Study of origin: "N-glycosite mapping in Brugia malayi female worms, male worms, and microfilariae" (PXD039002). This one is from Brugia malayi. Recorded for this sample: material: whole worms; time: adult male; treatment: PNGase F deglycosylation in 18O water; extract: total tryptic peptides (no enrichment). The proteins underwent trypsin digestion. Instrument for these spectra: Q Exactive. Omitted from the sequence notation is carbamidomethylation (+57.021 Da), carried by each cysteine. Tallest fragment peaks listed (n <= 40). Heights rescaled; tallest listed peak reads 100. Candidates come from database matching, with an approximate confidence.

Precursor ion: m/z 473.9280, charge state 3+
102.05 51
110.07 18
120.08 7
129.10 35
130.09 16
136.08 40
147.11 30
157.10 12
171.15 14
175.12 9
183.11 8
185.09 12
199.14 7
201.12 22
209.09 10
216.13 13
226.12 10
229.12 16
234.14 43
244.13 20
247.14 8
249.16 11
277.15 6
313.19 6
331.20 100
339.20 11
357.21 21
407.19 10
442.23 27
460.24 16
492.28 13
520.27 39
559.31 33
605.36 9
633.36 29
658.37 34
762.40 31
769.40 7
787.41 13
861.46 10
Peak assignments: y1 +K at 147.11 | y2 +S at 234.14 | y3 +P at 331.20 | y4 +E at 460.24 | y5 +V at 559.31 | y6 +V at 658.37 | y7 +E at 787.41 | b2 +KD at 244.13 | b3 +I at 357.21 | b4 +Y at 520.27 | b5 +I at 633.36 | b6 +E at 762.40 | b7 +V at 861.46 | y1-H2O at 129.10 | y1-NH3 at 130.09 | y3-H2O at 313.19 | y3-H2O^2 at 157.10 | y4-H2O at 442.23 | y7-H2O at 769.40 | b2-H2O at 226.12 | b3-H2O at 339.20 | a2 at 216.13 | a4 at 492.28 | a5 at 605.36 | internal-VV-CO at 171.15 | internal-PS at 185.09 | internal-VV at 199.14 | internal-DI-CO at 201.12 | internal-DI at 229.12 | internal-IY-CO at 249.16 | internal-IY at 277.15 | imm(E) at 102.05 | imm(Y) at 136.08
Sequence: KDIYIEVVEPSK (0.99)
Elemental formula: C65H106N14O21 | Theoretical neutral mass: 1418.7657 Da | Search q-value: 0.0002